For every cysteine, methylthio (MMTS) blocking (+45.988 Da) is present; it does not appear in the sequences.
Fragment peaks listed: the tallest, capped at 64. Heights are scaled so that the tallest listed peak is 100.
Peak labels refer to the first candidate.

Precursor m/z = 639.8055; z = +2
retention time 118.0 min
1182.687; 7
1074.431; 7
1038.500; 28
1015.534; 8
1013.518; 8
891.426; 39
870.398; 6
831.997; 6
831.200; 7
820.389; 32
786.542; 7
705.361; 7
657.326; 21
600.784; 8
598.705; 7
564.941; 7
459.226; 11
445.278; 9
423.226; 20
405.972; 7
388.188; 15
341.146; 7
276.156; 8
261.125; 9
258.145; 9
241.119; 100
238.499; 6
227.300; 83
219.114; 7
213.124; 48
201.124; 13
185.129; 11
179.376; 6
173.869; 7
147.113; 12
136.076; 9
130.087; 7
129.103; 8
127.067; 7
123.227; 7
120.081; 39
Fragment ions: 241.119 = b2; 213.124 = a2; 120.081 = F immonium; 891.426 = y7; 820.389 = y6; 1038.500 = y8; 657.326 = y5; 423.226 = y3; 388.188 = b3; 147.113 = y1; 459.226 = b4; 258.145 = y2-H2O; 136.076 = Y immonium; 276.156 = y2; 129.103 = y1-H2O; 130.087 = y1-NH3; 219.114 = internal FA
Peptide call: [Delta:H(2)C(2)]-VDFAYSFFEK
Estimated probability: 0.85
Modified residues: an acetaldehyde adduct on the N-terminus
Calculated monoisotopic mass: 1277.5968 Da
Precursor mass error: -0.3 ppm
Cleavages seen: 7 of 9
Precursor neutral mass: 1277.596 Da
Order taken from the database: V1-D2, S6-F7

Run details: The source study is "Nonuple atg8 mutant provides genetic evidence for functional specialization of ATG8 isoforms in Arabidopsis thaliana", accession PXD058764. Source organism: Arabidopsis thaliana. Experimental condition: strain: Col-0; material: seedlings, 7-day-old; extract: streptavidin pull-down of biotinylated proteins, on-bead trypsin digest. The peptides come from proteins digested with trypsin. Acquisition details: instrument Orbitrap Exploris 480, fragmentation HCD.